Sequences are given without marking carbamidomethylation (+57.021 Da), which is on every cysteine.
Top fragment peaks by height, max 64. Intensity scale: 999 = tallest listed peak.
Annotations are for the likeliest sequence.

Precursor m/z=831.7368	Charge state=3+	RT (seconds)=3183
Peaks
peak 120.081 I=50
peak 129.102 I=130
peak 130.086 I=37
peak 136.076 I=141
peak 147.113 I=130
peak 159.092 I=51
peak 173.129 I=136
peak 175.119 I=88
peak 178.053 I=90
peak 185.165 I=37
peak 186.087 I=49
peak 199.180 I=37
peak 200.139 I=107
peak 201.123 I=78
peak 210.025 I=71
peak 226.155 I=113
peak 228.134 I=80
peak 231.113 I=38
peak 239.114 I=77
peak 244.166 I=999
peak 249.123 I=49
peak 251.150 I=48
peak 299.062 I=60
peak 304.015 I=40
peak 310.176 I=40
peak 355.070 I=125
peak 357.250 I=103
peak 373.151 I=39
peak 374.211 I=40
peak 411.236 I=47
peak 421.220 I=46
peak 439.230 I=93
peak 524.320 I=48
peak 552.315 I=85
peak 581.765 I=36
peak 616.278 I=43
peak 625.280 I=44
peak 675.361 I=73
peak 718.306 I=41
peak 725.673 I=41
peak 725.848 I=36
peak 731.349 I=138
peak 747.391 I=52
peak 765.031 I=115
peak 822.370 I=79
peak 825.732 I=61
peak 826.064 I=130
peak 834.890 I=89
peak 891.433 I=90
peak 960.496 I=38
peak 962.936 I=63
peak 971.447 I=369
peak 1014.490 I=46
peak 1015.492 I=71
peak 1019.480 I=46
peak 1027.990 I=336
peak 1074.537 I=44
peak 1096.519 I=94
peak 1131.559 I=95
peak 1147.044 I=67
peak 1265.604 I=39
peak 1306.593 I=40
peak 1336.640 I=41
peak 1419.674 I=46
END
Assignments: -
First choice: no peptide assigned
Observed mass: 2492.189 Da

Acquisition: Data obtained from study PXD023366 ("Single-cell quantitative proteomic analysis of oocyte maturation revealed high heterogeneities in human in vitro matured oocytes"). Material from Homo sapiens was analysed. Recorded for this sample: material: oocyte (single cell); time: germinal vesicle stage; treatment: none (immature). Digestion: trypsin. Instrument used: Q Exactive HF. Fragmentation used: HCD.